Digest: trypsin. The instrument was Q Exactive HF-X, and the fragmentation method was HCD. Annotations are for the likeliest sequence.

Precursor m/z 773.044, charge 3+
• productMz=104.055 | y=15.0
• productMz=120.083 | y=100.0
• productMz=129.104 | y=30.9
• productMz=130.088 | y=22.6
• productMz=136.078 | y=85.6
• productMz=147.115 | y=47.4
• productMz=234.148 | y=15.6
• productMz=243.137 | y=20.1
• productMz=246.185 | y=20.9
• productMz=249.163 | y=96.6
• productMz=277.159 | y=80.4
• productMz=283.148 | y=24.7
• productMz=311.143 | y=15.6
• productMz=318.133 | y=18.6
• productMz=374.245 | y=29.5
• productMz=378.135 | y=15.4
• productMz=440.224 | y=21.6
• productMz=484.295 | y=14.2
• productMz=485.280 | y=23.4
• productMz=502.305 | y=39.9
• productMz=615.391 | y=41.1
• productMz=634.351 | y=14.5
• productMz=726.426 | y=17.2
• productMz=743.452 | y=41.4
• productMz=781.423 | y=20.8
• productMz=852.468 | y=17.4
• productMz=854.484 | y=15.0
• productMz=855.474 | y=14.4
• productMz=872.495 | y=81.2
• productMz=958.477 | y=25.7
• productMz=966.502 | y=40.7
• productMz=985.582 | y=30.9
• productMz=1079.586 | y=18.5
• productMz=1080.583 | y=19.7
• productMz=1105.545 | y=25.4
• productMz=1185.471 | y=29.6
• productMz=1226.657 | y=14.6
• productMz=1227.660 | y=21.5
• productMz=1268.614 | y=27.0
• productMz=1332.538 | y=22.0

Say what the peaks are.
y1 (147.115); y2 (246.185); y3 (374.245); y4 (502.305); y5 (615.391); y6 (743.452); y7 (872.495); y8 (985.582); b10 (1185.471); b11 (1332.538); y1-H2O (129.104); y1-NH3 (130.088); y4-H2O (484.295); y4-NH3 (485.280); y6-NH3 (726.426); y7-H2O (854.484); y7-NH3 (855.474); int(LE) (243.137); int(FDD) (378.135); Imm-M (104.055); Imm-F (120.083)

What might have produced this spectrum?
1. MKDNSMTFDDFLEQLQQVK	very strong

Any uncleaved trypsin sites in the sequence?
The missed-cleavage count is 1, with no cut after K2.

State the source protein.
Signal recognition particle protein (ffh, A0A1D2K7G6, Brochothrix thermosphacta), residues 324 to 342.

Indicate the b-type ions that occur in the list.
b10 and b11.

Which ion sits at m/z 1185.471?
The signal at m/z 1185.471 is annotated b10: the first 10 residues (MKDNSMTFDD), charge 1+.